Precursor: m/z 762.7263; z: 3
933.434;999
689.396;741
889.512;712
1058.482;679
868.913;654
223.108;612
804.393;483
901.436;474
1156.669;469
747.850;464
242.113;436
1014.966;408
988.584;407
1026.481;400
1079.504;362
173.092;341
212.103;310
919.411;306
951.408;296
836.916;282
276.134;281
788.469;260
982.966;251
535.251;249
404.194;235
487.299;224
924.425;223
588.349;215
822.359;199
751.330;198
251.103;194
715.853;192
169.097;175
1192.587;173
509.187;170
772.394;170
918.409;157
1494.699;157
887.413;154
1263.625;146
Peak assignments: 487.299 = y5, 588.349 = y6, 689.396 = y7, 788.469 = y8, 889.512 = y9, 988.584 = y10, 1156.669 = y12, 276.134 = b2, 404.194 = b3, 919.411 = b7
First choice: FQQWSQNPNPAVTVTTGIAAR
ID confidence: near certain
Alternatives: none close
Formula: C101H156N30O31
Theoretical neutral mass: 2285.1553 Da
Precursor error: +0.8 ppm
Explained intensity: 28%
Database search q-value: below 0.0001
Source protein: WSC domain-containing protein (Esi_0061_0039, D8LQX7)
Organism: Ectocarpus siliculosus
Likely interfering peptide: ATSYEEIC[+57.0215]AAIKEASESGPM[+15.9949]K, charge 3, m/z 763.35; its peaks: 173.092 = b2, 751.330 = y7, 951.408 = y9, 1079.504 = y10, 1192.587 = y11, 1263.625 = y12, 1494.699 = y14

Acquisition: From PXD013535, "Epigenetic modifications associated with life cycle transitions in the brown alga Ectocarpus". Sample from Ectocarpus siliculosus. Sample details: strain: Ec32; material: histones from isolated nuclei; extract: acid-extracted histones, SDS-PAGE gel band, protease digest. The proteins underwent trypsin digestion. Fragmentation: HCD; instrument: Q Exactive HF-X.